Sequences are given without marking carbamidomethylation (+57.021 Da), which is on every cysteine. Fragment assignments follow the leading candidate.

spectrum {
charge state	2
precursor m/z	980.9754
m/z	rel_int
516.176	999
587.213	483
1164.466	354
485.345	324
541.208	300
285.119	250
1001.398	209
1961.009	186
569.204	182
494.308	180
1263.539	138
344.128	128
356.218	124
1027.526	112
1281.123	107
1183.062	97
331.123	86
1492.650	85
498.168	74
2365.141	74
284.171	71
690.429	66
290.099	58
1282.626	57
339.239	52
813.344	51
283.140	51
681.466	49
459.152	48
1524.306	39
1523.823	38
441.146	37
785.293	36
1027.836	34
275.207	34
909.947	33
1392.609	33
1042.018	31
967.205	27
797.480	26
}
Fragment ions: 356.218 = b3, 797.480 = b7, 813.344 = y7, 1001.398 = y9, 1164.466 = y10, 1263.539 = y11, 1492.650 = y13
Candidate: LLELTQVYGMSEGDFMK (fairly confident)
Modified residues: none | Formula: C87H137N19O28S2 | Precursor error: +2.1 ppm | Share of listed intensity explained: 18% | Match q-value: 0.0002 | Protein: Replication factor C small subunit (rfcS, A0A060HG31) | Position in protein: 263-279 | Residues whose order the peaks leave open: L1-E3, T5-Q6, G9-M10, S11-K17

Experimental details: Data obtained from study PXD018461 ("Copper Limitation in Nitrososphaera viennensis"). This sample is of Nitrososphaera viennensis EN76 origin. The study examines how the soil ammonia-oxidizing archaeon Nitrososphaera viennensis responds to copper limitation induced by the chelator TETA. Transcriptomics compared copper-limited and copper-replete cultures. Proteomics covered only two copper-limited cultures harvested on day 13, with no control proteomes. Biomass filtered, bead-beating lysis, TRIzol protein extraction, methanol/acetone wash, in-solution Lys-C/trypsin digestion, desalting; 0.5 µg peptides on EASY-Spray C18, label-free DDA HCD on Q Exactive Plus. Experimental condition: strain: EN76; material: cells; treatment: copper limitation (TETA chelator); time: 13 days; extract: TRIzol protein extract. Proteolysis was carried out with trypsin. Run on Q Exactive Plus. Fragment peaks have been charge-reduced to 1+ wherever their charge could be determined.